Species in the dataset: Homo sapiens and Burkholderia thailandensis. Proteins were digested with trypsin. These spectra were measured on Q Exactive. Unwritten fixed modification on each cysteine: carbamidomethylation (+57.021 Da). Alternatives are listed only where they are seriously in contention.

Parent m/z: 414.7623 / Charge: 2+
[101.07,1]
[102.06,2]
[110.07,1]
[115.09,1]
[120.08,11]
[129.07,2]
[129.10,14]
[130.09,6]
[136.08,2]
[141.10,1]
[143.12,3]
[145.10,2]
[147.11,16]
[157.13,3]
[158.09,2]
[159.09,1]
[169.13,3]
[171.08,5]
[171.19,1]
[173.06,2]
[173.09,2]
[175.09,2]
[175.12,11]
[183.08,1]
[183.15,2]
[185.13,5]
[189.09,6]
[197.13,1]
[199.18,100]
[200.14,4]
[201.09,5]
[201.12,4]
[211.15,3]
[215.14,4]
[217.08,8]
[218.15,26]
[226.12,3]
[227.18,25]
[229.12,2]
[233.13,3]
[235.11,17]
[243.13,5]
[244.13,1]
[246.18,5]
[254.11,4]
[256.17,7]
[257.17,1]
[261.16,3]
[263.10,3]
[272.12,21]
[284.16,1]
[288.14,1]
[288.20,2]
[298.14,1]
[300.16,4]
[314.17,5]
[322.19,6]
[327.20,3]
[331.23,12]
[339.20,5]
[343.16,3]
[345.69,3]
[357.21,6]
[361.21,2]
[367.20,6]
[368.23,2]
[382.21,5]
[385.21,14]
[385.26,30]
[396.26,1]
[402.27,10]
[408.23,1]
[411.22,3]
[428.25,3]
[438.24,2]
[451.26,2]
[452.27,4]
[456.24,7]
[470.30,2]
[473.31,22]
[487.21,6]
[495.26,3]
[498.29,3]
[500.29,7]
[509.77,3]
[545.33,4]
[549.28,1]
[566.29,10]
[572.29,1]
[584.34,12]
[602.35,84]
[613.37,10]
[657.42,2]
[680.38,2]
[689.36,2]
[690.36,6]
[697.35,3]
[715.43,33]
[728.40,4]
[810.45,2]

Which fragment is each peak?
147.11 is y1 +K, 218.15 is y2 +A, 331.23 is y3 +L, 402.27 is y4 +A, 473.31 is y5 +A, 602.35 is y6 +E, 715.43 is y7 +L, 227.18 is b2 +LL, 498.29 is b5 +EAA, 129.10 is y1-H2O, 130.09 is y1-NH3, 200.14 is y2-H2O, 201.12 is y2-NH3, 584.34 is y6-H2O, 199.18 is a2, 470.30 is a5, 157.13 is internal AL-CO, 173.09 is internal EA-CO, 183.08 is internal EA-H2O, 185.13 is internal AL, 201.09 is internal EA, 215.14 is internal LE-CO, 243.13 is internal LE, 254.11 is internal EAA-H2O, 256.17 is internal AAL, 272.12 is internal EAA, 314.17 is internal LEA, 327.20 is internal AALA, 385.21 is internal LEAA, 102.06 is imm E

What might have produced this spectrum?
* LLEAALAK (near certain, 99%)

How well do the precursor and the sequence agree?
The error is -1.9 ppm, given a calculated m/z of 414.7631.